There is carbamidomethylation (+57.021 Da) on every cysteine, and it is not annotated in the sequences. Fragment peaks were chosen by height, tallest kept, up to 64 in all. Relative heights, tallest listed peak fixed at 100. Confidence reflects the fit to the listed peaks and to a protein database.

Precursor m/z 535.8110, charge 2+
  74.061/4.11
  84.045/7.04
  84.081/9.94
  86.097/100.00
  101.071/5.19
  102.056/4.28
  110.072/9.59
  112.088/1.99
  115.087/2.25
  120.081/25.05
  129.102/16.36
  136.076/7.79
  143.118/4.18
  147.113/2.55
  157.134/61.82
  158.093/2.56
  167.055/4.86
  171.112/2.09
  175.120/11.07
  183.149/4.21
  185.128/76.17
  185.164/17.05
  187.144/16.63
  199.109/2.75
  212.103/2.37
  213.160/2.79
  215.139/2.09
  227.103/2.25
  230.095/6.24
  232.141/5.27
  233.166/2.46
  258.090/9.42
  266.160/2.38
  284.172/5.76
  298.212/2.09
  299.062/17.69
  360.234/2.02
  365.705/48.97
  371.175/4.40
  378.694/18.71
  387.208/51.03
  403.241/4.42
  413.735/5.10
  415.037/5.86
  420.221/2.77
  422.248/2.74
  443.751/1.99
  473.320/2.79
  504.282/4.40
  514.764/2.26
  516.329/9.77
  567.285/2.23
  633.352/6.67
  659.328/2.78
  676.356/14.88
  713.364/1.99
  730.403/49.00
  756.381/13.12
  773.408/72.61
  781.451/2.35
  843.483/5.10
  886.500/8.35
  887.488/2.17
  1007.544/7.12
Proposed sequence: AILPCIK(carb)GR
Confidence: 0.90
Modifications: carbamylation on K7; Elemental formula: C46H83N15O12S; Theoretical neutral mass: 1069.6066 Da; Observed mass: 1069.607 Da; Order not fixed by the main ion series: A1-I2
Identified fragments: 175.120 y1, 232.141 y2, 403.241 y3, 516.329 y4, 676.356 y5, 773.408 y6, 387.208 y6^2, 886.500 y7, 443.751 y7^2, 185.128 b2, 298.212 b3, 158.093 y1-17, 659.328 y5-17, 756.381 y6-17, 378.694 y6-17^2, 157.134 a2, 230.095 int PC-28, 258.090 int PC, 371.175 int LPC, 86.097 immonium L/I, 112.088 immonium R-17

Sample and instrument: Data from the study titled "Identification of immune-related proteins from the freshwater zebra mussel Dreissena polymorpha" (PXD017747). Material from Dreissena polymorpha was analysed. Proteolysis was carried out with trypsin. Source instrument: Q Exactive HF.